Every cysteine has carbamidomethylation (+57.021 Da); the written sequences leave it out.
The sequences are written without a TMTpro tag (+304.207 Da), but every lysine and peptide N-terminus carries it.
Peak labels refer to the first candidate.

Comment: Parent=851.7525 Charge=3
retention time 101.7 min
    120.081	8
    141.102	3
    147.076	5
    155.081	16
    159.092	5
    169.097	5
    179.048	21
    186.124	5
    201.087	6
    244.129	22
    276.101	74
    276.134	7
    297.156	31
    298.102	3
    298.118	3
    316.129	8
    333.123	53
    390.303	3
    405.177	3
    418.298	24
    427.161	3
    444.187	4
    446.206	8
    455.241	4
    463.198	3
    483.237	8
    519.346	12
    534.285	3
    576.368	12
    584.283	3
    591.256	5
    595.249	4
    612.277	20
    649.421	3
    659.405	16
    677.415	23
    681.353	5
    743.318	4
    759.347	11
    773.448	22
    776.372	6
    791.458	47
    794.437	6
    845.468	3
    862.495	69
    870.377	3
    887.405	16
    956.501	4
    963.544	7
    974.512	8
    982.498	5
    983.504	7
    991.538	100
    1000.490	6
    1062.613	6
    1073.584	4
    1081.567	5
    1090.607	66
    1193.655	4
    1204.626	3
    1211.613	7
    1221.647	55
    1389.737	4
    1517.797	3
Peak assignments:
  179.048 y1
  276.101 y2
  333.123 y3
  446.206 y4
  418.298 b1
  519.346 b2
  576.368 b3
  677.415 b4
  791.458 b5
  862.495 b6
  991.538 b7
  1090.607 b8
  1221.647 b9
  1389.737 b11
  1517.797 b12
  659.405 b4-H2O
  773.448 b5-H2O
  845.468 b6-NH3
  974.512 b7-NH3
  1073.584 b8-NH3
  1204.626 b9-NH3
  390.303 a1
  649.421 a4
  963.544 a7
  1062.613 a8
  1193.655 a9
  141.102 internal PA-CO
  155.081 internal GP
  169.097 internal PA
  201.087 internal AE
  276.134 internal FQ
  297.156 internal PAQ
  298.118 internal WE-H2O
  316.129 internal WE
  405.177 internal EFQ
  444.187 internal QWE
  463.198 internal WEF
  483.237 internal PAQW
  591.256 internal QWEF
  612.277 internal PAQWE
  759.347 internal PAQWEF
  120.081 Imm-F
  159.092 Imm-W
Suggested sequence: ITGTNAEVMPAQWEFQIGPC, probability 99%
Mods: only the fixed ones; Formula: C107[13C]7H174N26[15N]2O34S2; Monoisotopic mass: 2552.2364 Da; Precursor error: -0.3 ppm; Bonds covered: 15 of 19; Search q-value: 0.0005; From protein: Glutamine synthetase (Glul, P09606); Species: Rattus norvegicus; Cleavage: one end was not made by the enzyme

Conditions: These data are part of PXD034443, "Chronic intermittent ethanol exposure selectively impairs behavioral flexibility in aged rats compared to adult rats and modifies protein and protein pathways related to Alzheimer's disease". This one is from Rattus norvegicus. Recorded for this sample: material: hippocampus; time: aged (70 weeks old at start); tmt mix: ethanol gavage and water gavage rats; fraction: 1. The protease here was trypsin. Spectra were acquired on Q Exactive HF.